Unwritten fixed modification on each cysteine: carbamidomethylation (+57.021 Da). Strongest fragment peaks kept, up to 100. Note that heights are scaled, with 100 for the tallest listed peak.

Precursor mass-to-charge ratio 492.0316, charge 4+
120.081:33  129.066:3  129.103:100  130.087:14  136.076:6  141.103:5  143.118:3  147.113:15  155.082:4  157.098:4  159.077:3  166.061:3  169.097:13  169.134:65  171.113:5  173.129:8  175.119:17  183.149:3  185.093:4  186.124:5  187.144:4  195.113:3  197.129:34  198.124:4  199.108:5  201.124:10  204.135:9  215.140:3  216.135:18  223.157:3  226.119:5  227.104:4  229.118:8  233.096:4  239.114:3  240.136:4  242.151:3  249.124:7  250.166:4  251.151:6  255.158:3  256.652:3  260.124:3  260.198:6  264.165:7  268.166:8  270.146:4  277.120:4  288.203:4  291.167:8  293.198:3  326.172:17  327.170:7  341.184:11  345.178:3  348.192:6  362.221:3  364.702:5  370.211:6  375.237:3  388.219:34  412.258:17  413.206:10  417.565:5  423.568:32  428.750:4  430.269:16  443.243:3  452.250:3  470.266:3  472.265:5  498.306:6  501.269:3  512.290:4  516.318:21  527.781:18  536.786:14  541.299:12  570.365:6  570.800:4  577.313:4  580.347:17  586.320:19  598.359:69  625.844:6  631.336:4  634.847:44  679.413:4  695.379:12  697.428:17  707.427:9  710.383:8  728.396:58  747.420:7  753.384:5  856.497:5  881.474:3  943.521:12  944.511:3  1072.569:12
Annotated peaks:
129.103  y1-H2O
598.359  b6
169.134  int(VP-CO)
728.396  y7
634.847  y12++
388.219  y4
197.129  int(VP)
423.568  y12+++
516.318  y5
586.320  y11++
216.135  b2
527.781  y10-H2O++
580.347  b6-H2O
412.258  b4-H2O
326.172  int(PVE)
697.428  b7
430.269  b4
147.113  y1
536.786  y10++
130.087  y1-NH3
169.097  int(PA)
541.299  int(PVESK)
1072.569  y10
943.521  y9
341.184  int(KPD)
201.124  int(SL)
413.206  int(PVES)
204.135  y2
710.383  y7-H2O
229.118  int(VE)
268.166  int(PAV)
291.167  y3
173.129  int(SL-CO)
327.170  int(ESK-H2O)
264.165  b5++
370.211  y4-H2O
625.844  y12-H2O++
570.365  a6
498.306  y5-H2O
141.103  int(PA-CO)
472.265  y9++
171.113  int(AV)
856.497  y8
364.702  y7++
199.108  b2-NH3
186.124  y2-H2O
198.124  b2-H2O
185.093  int(PS)
679.413  b7-H2O
577.313  y11-H2O++
187.144  int(LT-CO)
631.336  y6
157.098  int(PS-CO)
270.146  int(TPA)
428.750  y8++
255.158  b5-H2O++
215.140  int(LT)
345.178  int(ESK)
143.118  int(AV-CO)
Peptide candidates:
1. KSLTPAVPVESKPDKPSGK, probability 0.99
Monoisotopic mass: 1964.0942 Da
Precursor mass error: +1.6 ppm
Bonds covered: 16 of 18
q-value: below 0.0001
Neutral mass: 1964.097 Da
Order taken from the database: K1-S2, L3-T4

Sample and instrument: The sample comes from Homo sapiens. Conditions of this sample: strain: Panc-1; material: pancreatic ductal adenocarcinoma cells; treatment: pull-down with bait Flag-PAI-1; extract: anti-Flag immunoprecipitate. Proteolysis was carried out with trypsin. Precursors were fragmented using HCD; instrument: Q Exactive Plus.